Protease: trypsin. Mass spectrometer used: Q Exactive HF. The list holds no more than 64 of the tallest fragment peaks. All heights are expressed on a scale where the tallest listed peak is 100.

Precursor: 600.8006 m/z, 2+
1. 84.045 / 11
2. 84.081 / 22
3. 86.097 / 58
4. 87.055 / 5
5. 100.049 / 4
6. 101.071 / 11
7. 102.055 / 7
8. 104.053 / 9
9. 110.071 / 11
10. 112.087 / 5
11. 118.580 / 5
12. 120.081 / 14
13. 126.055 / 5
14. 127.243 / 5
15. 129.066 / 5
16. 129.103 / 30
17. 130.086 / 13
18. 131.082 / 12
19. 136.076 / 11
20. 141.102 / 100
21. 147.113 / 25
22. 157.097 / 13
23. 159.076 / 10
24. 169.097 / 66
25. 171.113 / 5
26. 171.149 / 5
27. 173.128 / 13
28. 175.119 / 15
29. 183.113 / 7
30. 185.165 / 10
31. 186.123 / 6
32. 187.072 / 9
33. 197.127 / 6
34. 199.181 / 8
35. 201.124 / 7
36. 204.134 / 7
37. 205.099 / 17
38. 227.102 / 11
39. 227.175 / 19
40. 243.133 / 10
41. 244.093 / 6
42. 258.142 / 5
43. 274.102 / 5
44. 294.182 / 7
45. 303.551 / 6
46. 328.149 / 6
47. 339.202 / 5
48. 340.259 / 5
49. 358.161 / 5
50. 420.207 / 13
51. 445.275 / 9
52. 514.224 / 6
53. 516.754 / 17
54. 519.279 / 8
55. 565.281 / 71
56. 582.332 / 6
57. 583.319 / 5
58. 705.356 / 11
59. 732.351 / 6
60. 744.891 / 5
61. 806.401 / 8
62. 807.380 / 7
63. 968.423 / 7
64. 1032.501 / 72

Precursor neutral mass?
The neutral mass is 1199.587 Da, from (m/z − 1.00728) × 2.

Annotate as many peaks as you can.
y1 +K (147.113) | y2 +G (204.134) | y4 +SQ[Deamidated] (420.207) | y5 +V (519.279) | y6 +W (705.356) | y7 +T (806.401) | y9 +PE (1032.501) | y9²⁺ (516.754) | y10²⁺ +P (565.281) | b2 +AP (169.097) | y1-H2O (129.103) | y1-NH3 (130.086) | y2-H2O (186.123) | a2 (141.102) | internal-Q[Deamidated]G-CO (159.076) | internal-Q[Deamidated]G (187.072) | internal-PE (227.102) | internal-SQ[Deamidated]G (274.102) | internal-PET (328.149) | imm E-H2O (84.045) | imm K-NH3 (84.081) | imm E (102.055)

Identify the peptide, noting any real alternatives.
APPETWVSQ[Deamidated]GK (98%)

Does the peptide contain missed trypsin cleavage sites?
None were missed.

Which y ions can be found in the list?
y1, y2, y4, y5, y6, y7, y9 and y10.

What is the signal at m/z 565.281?
Peak m/z 565.281 -> y10²⁺: the last 10 residues (PPETWVSQGK), charge 2+.